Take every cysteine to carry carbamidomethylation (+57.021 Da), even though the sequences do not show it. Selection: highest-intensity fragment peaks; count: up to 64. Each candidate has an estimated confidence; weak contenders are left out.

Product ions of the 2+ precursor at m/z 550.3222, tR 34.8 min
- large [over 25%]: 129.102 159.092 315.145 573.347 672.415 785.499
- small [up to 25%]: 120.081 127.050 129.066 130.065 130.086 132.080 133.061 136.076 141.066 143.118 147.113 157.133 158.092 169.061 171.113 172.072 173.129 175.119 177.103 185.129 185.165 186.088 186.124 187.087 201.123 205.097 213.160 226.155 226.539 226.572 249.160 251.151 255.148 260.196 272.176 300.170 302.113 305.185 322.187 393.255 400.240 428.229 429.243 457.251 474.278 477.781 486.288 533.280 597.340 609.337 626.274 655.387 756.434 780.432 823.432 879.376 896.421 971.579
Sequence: GAWIVVNGKR
Reliability: 99%
Calculated monoisotopic mass: 1098.6298 Da; Share of listed intensity explained: 56%; Bond coverage: 6 of 9; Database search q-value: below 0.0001; Protein: 8-amino-7-ketopelargonate synthase (Ferpe_1636, H9UDV1); Residues: 31-40; Protein's organism: Fervidobacterium pennivorans; Neutral mass: 1098.630 Da; Specificity: one end was not made by the enzyme; Stretches of unproven order: G1-A2, N7-K9
Explained peaks: 129.07: b2, 158.09: y1-NH3, 159.09: immonium W, 172.07: internal NG, 175.12: y1, 185.17: internal IV-CO, 186.12: internal GK, 213.16: internal IV, 272.18: internal WI-CO, 300.17: internal WI, 315.15: b3, 393.26: y7++, 428.23: b4, 457.25: y4-NH3, 474.28: y4, 477.78: y8-NH3++, 486.29: y8++, 573.35: y5, 655.39: y6-NH3, 672.42: y6, 785.50: y7, 971.58: y8

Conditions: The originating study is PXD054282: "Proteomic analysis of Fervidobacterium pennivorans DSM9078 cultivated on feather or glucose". Organism: Fervidobacterium pennivorans DSM 9078. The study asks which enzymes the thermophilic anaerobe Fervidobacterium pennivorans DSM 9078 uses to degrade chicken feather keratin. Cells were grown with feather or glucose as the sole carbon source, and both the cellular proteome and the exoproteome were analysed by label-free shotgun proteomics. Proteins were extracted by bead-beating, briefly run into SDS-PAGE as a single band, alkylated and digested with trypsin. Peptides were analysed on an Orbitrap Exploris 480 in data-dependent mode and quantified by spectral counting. Experimental condition: strain: DSM 9078; genome: CP003260. For digestion, trypsin was used. Measurements were performed with Orbitrap Exploris 480 as the instrument.